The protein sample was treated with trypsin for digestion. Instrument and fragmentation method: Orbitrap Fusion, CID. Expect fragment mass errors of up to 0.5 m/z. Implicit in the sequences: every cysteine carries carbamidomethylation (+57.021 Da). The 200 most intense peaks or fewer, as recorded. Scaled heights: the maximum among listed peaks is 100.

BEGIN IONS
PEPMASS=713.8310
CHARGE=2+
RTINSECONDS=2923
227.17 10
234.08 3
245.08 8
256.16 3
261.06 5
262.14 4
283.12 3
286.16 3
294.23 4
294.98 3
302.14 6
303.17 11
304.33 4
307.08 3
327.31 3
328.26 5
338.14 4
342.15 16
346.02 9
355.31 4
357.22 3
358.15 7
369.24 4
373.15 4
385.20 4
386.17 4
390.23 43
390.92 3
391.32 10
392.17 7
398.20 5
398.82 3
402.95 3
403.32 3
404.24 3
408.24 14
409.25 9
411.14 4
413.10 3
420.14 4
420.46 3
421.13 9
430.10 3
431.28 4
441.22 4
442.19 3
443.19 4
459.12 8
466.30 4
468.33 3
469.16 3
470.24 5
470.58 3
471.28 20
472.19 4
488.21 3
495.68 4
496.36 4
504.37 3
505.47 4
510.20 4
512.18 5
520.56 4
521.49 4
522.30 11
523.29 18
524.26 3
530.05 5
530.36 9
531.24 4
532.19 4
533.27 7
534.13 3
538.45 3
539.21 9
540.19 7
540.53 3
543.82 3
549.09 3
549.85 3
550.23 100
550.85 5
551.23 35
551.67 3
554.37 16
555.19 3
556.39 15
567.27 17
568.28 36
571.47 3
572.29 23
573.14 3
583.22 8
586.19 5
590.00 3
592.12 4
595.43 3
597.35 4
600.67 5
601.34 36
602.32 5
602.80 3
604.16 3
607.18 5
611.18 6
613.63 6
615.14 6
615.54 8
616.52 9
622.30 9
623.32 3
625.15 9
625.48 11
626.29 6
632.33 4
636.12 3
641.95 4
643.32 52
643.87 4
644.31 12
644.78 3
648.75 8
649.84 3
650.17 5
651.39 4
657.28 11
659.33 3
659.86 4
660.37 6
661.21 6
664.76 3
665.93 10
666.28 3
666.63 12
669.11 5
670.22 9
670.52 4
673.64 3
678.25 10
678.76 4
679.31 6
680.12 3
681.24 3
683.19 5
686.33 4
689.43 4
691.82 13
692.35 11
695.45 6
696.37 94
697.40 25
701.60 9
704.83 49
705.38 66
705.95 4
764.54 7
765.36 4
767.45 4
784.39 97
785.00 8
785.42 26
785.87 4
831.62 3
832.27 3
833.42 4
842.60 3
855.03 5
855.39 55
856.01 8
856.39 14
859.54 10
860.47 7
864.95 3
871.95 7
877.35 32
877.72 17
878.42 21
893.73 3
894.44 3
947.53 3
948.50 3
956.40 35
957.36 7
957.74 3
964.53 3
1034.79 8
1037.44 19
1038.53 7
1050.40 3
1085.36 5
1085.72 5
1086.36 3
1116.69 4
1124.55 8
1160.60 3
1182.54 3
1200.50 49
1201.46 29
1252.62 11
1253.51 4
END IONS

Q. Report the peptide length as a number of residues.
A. The peptide has 12 residues.

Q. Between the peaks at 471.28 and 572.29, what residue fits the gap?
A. The spacing comes out at 101.01. That corresponds to threonine (T), residue mass 101.05.

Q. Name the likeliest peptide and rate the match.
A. IIDETAAYCSQR
Confidence: 99%

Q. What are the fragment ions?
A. 227.17 = b2+, 303.17 = y2+, 342.15 = b3+, 390.23 = y3+, 471.28 = b4+, 472.19 = b4+ 13C, 550.23 = y4+, 554.37 = b5-H2O+, 555.19 = b5-H2O+ 13C, 572.29 = b5+, 573.14 = b5+ 13C, 643.32 = b6+, 657.28 = y11++, 696.37 = b7-H2O+, 697.40 = b7-H2O+ 13C, 704.83 = p-H2O++, 784.39 = y6+, 855.39 = y7+, 877.35 = b8+, 956.40 = y8+, 957.36 = y8+ 13C, 1037.44 = b9+, 1038.53 = b9+ 13C, 1124.55 = b10+, 1200.50 = y10+, 1201.46 = y10+ 13C, 1252.62 = b11+, 1253.51 = b11+ 13C

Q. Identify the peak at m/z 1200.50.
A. Assignment for m/z 1200.50: y10+, i.e. the last 10 residues (DETAAYCSQR), charge 1+.